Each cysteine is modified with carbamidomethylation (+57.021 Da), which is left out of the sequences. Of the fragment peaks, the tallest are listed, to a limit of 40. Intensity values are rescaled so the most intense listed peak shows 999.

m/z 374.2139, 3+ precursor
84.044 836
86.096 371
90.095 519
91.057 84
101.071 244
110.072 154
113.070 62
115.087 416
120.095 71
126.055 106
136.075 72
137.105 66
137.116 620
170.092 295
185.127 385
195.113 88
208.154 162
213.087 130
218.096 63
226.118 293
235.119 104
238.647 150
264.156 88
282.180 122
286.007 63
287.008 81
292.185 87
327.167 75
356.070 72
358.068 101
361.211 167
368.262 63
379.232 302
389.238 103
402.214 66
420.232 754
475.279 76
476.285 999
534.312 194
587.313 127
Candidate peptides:
  K(+8)APDPQPPPR(+10) 99%
Modified residues: a heavy SILAC label on K1 and a heavy SILAC label on R10
Chemical formula: C37[13C]12H79N9[15N]6O14
Theoretical neutral mass: 1119.6156 Da
Mass error: +3.8 ppm
Share of listed intensity explained: 46%
Fragment ions: y1 (185.127) | y2 (282.180) | y3 (379.232) | y4 (476.285) | y4^2+ (238.647) | b2 (208.154) | b4 (420.232) | y5-17 (587.313) | immonium Q-17 (84.044) | immonium Q (101.071)

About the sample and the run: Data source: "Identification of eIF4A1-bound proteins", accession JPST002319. The origin of the sample is Homo sapiens. Conditions of this sample: strain: HEK293; material: cells; extract: streptavidin pulldown; silac mix: light naive cells vs heavy SBP-tagged eIF4A1-expressing cells. The digestion used trypsin. MS/MS acquired on Q Exactive.